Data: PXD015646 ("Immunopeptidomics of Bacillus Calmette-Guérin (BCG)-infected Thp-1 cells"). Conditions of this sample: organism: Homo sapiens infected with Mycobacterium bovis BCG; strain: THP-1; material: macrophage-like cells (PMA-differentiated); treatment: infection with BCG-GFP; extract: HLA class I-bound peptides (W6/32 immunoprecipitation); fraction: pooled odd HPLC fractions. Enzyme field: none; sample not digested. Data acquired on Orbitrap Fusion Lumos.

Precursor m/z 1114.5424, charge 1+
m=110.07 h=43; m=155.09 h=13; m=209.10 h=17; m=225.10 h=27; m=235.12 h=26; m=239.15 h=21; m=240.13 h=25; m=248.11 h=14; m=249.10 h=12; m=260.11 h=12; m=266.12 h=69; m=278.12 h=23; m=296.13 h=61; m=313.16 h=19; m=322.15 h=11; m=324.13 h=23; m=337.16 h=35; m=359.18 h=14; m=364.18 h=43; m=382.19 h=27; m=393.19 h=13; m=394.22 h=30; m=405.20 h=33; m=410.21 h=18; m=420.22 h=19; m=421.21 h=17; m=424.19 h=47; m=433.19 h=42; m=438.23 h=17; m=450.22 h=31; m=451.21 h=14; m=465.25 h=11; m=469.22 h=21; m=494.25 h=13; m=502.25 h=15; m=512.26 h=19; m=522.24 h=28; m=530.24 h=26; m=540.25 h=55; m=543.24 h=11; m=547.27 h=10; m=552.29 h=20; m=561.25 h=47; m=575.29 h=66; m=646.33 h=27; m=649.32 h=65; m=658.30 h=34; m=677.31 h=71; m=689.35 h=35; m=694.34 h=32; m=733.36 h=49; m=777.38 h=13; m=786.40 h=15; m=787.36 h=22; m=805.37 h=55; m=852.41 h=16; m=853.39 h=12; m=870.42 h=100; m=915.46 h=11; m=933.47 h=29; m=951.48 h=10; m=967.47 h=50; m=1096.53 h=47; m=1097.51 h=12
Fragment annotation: 438.23 (y3) | 575.29 (y4) | 646.33 (y5) | 733.36 (y6) | 870.42 (y7) | 967.47 (y8) | 382.19 (b3) | 469.22 (b4) | 540.25 (b5) | 677.31 (b6) | 805.37 (b7) | 933.47 (b8) | 420.22 (y3-H2O) | 852.41 (y7-H2O) | 853.39 (y7-NH3) | 451.21 (b4-H2O) | 522.24 (b5-H2O) | 787.36 (b7-H2O) | 915.46 (b8-H2O) | 512.26 (a5) | 649.32 (a6) | 777.38 (a7) | 1096.53 (prec-H2O) | 1097.51 (prec-NH3) | 209.10 (internal AH) | 225.10 (internal HS) | 235.12 (internal PH) | 266.12 (internal HQ) | 278.12 (internal HSA-H2O) | 296.13 (internal HSA) | 322.15 (internal PHS) | 337.16 (internal AHQ) | 393.19 (internal PHSA) | 394.22 (internal HQK) | 424.19 (internal SAHQ) | 433.19 (internal HSAH) | 465.25 (internal AHQK) | 530.24 (internal PHSAH) | 658.30 (internal PHSAHQ) | 110.07 (Imm-H)
Putative IDs: {"FPHSAHQKY": 0.99}
Mods: none; Calculated mass: 1113.5356 Da; Precursor error: -0.4 ppm; Cleavages seen: 8 of 8; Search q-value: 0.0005; From protein: Large ribosomal subunit protein eL14 (RPL14, P50914); Location: 64-72; Order taken from the database: none